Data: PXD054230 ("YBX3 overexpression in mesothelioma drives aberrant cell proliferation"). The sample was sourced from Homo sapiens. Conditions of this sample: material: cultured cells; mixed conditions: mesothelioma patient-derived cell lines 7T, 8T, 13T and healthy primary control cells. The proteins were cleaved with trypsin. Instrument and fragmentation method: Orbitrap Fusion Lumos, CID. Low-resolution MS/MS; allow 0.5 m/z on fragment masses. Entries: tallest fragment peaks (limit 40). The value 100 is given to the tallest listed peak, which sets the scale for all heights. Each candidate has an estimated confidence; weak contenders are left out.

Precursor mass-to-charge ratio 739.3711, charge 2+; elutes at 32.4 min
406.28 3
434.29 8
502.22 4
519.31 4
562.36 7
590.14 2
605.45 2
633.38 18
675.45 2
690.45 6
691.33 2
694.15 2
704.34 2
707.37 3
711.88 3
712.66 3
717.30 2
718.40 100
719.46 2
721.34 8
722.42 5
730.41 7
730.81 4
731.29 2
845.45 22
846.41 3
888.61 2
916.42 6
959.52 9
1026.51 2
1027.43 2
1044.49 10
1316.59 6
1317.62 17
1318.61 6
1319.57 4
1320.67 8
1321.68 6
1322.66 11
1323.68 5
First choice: [+304.2071]-EQAPGTAPC[+57.0215]SR, 99%
PTMs: a TMTpro tag on the N-terminus and carbamidomethylation on C9
Elemental formula: C54[13C]7H101N17[15N]2O21S
Calculated monoisotopic mass: 1476.7316 Da
Protein: Tumor necrosis factor receptor superfamily member 12A (TNFRSF12A, Q9NP84)
Position in protein: 28-38
Species: Homo sapiens
Order taken from the database: P4-A7, P8-R11
What each peak is: 845.45 -> y8, 633.38 -> b3, 1044.49 -> y10, 959.52 -> b7, 434.29 -> b1, 562.36 -> b2, 916.42 -> y9, 502.22 -> y4-NH3, 519.31 -> y4, 846.41 -> y8 13C, 406.28 -> a1, 605.45 -> a3, 1026.51 -> y10-H2O